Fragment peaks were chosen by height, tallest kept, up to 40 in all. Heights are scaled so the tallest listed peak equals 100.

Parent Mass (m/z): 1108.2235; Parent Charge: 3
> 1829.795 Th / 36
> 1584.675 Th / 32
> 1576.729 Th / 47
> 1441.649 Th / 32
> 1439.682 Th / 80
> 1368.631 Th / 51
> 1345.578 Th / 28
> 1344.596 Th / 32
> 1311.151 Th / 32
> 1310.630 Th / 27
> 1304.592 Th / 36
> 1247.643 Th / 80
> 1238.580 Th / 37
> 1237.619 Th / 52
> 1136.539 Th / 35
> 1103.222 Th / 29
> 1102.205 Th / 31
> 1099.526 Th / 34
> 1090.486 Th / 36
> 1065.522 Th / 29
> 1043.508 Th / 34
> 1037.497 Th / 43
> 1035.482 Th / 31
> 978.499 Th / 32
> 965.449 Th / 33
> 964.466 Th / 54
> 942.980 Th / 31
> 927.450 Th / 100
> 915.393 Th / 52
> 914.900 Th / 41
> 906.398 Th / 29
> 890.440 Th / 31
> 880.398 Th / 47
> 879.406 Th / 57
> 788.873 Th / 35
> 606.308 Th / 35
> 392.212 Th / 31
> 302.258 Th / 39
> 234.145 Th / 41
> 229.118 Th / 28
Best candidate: VINDNFGIKEALMTTVHAMTATQMVVDGTSK 0.90
PTMs: none
Elemental formula: C142H236N38O47S3
Monoisotopic mass: 3321.6407 Da
Protein match: Glyceraldehyde-3-phosphate dehydrogenase (GAP, D7FSU9)
Location: 205-235
Species: Ectocarpus siliculosus
Neutral mass: 3321.649 Da
Residues whose order the peaks leave open: V1-I2, N3-V16, T20-A21, Q23-V25, V26-D27, G28-T29, S30-K31
Identified fragments: y2 = 234.145 | y4 = 392.212 | y6 = 606.308 | y15^2 = 788.873 | y9 = 964.466 | y29^3 = 1037.497 | b19^2 = 1043.508 | y10 = 1065.522 | prec-H2O^3 = 1102.205 | y12 = 1237.619 | y13 = 1368.631 | y14 = 1439.682 | y15 = 1576.729

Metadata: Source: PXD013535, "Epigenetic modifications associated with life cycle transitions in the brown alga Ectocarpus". The sample comes from Ectocarpus siliculosus. Sample details: strain: Ec32; material: histones from isolated nuclei; extract: acid-extracted histones, SDS-PAGE gel band, protease digest. Digested with trypsin. Mass spectrometer: Q Exactive HF-X. Fragmentation method: HCD.